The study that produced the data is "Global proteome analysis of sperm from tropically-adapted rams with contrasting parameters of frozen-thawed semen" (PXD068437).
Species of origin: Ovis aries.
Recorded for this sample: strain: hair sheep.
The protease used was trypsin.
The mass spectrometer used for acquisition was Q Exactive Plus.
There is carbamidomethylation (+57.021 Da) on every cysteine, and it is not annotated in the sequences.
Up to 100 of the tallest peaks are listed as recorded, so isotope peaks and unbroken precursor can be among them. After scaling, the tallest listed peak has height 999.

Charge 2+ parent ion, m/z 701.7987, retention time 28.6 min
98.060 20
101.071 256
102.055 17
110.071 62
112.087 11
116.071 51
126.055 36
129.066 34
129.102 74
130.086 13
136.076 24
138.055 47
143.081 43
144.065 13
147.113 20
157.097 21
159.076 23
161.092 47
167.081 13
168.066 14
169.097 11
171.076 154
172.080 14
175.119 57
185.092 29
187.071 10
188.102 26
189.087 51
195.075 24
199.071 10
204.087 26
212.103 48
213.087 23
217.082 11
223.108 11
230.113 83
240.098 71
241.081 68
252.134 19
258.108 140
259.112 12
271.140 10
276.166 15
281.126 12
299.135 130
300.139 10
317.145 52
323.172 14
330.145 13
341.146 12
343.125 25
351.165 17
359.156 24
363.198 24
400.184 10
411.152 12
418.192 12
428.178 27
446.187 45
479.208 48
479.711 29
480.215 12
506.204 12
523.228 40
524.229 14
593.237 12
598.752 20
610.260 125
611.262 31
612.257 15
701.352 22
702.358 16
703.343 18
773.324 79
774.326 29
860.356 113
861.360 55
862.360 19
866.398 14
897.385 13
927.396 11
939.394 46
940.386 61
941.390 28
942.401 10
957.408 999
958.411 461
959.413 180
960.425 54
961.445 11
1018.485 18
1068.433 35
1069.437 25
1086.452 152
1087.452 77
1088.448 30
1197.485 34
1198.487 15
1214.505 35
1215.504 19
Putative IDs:
* STQEPSYSCSTR, 0.99
Modifications: only the fixed ones; Calculated monoisotopic mass: 1401.5831 Da; Precursor mass error: -0.2 ppm; Matched intensity: 81%; Bond coverage: 10 of 11; Protein: Glutamine synthetase (JEQ12_003927, A0A835ZZX4); Organism: Ovis aries; Measured neutral mass: 1401.583 Da; Stretches of unproven order: S1-T2
Identified fragments:
101.07 imm(Q)
102.06 imm(E)
112.09 imm(R-NH3)
136.08 imm(Y)
157.10 int. PS-CO
161.09 a2+
167.08 int. PS-H2O
171.08 b2-H2O+
172.08 b2-H2O+ isotope
175.12 y1+
185.09 int. PS
189.09 b2+
212.10 int. TQ-H2O
230.11 int. TQ
240.10 int. QE-H2O
258.11 int. QE
259.11 int. QE isotope
276.17 y2+
299.14 b3-H2O+
300.14 b3-H2O+ isotope
317.15 b3+
341.15 int. TQE-H2O
359.16 int. TQE
363.20 y3+
418.19 a4+
428.18 b4-H2O+
446.19 b4+
479.21 y8++
479.71 y8++ isotope
480.22 y8++ 2nd isotope
506.20 y4-NH3+
523.23 y4+
524.23 y4+ isotope
593.24 y5-NH3+
598.75 y10-H2O++
610.26 y5+
611.26 y5+ isotope
612.26 b6-H2O+
773.32 y6+
774.33 y6+ isotope
860.36 y7+
861.36 y7+ isotope
862.36 y7+ 2nd isotope
939.39 y8-H2O+
940.39 y8-NH3+
941.39 y8-NH3+ isotope
942.40 y8-NH3+ 2nd isotope
957.41 y8+
958.41 y8+ isotope
959.41 y8+ 2nd isotope
1068.43 y9-H2O+
1069.44 y9-H2O+ isotope
1086.45 y9+
1087.45 y9+ isotope
1088.45 y9+ 2nd isotope
1197.49 y10-NH3+
1198.49 y10-NH3+ isotope
1214.51 y10+
1215.50 y10+ isotope